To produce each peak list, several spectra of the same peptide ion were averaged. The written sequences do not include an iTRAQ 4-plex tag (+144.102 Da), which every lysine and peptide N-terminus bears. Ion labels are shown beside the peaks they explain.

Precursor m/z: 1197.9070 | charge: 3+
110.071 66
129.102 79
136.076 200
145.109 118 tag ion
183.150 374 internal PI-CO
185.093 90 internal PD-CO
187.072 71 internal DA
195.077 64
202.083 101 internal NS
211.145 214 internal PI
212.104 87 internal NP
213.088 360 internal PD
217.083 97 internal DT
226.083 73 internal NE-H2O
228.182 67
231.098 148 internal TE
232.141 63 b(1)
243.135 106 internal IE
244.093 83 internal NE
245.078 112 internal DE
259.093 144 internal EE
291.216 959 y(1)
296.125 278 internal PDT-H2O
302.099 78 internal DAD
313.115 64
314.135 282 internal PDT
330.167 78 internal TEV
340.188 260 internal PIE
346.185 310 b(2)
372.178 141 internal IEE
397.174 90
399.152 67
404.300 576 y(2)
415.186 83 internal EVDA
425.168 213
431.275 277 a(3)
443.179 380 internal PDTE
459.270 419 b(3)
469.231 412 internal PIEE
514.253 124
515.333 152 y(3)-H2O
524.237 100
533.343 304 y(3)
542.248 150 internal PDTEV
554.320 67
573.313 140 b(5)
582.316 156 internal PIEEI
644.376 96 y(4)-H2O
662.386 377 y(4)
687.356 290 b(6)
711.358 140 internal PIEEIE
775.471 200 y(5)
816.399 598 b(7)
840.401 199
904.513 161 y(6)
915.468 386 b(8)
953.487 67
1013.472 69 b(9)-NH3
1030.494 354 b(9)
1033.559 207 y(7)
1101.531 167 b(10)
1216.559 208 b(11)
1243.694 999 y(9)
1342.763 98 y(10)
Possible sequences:
- SNIGGNEVDADENSFNPDTEVPIEEIEEIK	99%
Modifications: only the fixed ones; Formula: C147[13C]6H239N37[15N]2O60; Monoisotopic mass: 3590.6991 Da; Intensity explained: 89%; Backbone bonds with an ion: 19 of 29; Protein match: Subtilisin-like protease 1 (SUB1, Q8I0V0); Residues: 60-89; Taxon: Plasmodium falciparum

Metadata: Species sampled: Plasmodium falciparum. The method of fragmentation was HCD.